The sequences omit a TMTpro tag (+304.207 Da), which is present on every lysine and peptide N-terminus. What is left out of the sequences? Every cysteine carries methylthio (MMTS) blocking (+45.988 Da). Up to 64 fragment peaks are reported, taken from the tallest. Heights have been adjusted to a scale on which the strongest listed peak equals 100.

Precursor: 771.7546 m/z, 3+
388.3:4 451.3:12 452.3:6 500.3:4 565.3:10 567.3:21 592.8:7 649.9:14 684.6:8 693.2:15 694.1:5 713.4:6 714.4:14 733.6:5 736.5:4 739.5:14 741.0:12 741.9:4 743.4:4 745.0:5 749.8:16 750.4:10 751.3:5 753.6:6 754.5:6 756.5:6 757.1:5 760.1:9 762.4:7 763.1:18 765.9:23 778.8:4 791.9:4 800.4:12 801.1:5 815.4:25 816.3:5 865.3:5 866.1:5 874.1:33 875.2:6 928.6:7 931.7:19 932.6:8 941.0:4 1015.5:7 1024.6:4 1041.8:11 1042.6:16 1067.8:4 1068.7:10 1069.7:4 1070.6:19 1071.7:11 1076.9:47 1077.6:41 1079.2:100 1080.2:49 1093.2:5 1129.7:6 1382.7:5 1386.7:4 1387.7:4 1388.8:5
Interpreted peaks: 451.3 [y1] | 565.3 [y2] | 567.3 [b2] | 592.8 [b5^2] | 649.9 [b6^2] | 693.2 [b7^2] | 714.4 [y3] | 741.0 [b8-H2O^2] | 749.8 [b8^2] | 765.9 [p-H2O^3] | 800.4 [b9^2] | 815.4 [y4] | 816.3 [y4 isotope] | 874.1 [y10^2] | 928.6 [y5] | 931.7 [y11^2] | 1015.5 [y6] | 1129.7 [y7]
Putative IDs:
1) FDKGQNSLTCNK (prob. 99%)
Modified residues: only the fixed ones
Formula: C81[13C]21H168N20[15N]6O29S2
Theoretical neutral mass: 2312.2439 Da
Precursor mass error: -0.8 ppm
Backbone bonds with an ion: 9 of 11
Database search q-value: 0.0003
Protein: Shugoshin 2 (SGO2, Q562F6)
Residues: 519-530
Taxon: Homo sapiens
Measured neutral mass: 2312.242 Da
Residues the ladder does not order: K3-Q5

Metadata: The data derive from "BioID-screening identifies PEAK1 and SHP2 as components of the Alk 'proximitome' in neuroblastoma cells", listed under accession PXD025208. The origin of the sample is Homo sapiens. Conditions of this sample: strain: neuroblastoma cell line expressing inducible ALK-BirA*; material: cells; extract: streptavidin pull-down of biotinylated proteins. Protein cleavage by trypsin. The mass spectrometer used was Orbitrap Fusion Lumos, with CID as the fragmentation method. MS2 resolution: low (0.5 m/z tolerance).